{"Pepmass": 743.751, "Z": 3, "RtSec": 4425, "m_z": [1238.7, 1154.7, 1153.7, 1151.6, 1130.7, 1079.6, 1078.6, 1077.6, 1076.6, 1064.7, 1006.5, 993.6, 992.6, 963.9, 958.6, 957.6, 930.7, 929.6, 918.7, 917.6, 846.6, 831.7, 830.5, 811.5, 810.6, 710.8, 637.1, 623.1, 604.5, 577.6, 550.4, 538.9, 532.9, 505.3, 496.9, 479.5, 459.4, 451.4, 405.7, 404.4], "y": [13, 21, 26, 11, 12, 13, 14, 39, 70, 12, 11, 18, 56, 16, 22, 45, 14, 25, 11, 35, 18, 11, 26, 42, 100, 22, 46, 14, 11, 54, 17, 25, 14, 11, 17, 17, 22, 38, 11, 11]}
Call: (itraq8)-VTPVEVM(ox)PVFPDFK(itraq8) (confident, 99%)
Formula: C91[13C]14H165N21[15N]2O27S
Explained intensity: 67%
Bond coverage: 8 of 13
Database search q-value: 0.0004
Protein: RNA polymerase II-associated factor 1 homolog (Paf1, Q4V886)
Location: 199-212
Precursor neutral mass: 2228.231 Da
Residues the ladder does not order: P3-E5, P8-V9, P11-F13
What each peak is: {"y4": 810.6, "b7": 1076.6, "y7^2": 577.6, "b9^2": 637.1, "y5": 957.6, "y4 M+1": 811.5, "b7 M+1": 1077.6, "y1": 451.4, "b5": 830.5, "y7": 1153.7, "b7^2": 538.9, "b6": 929.6, "y5 M+1": 958.6, "b10^2": 710.8, "y7 M+1": 1154.7, "y5^2": 479.5, "b6 M+1": 930.7, "b2": 505.3, "y4^2": 405.7, "b1": 404.4, "b5 M+1": 831.7}

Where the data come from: The biological source of the sample is Rattus rattus. Sample conditions: material: INS-1E insulinoma cells; strain: INS-1E. Proteins were digested with trypsin. Instrument used: LTQ Orbitrap Velos. Fragmentation used: CID. Fragment masses are of low resolution, good to about 0.5 m/z.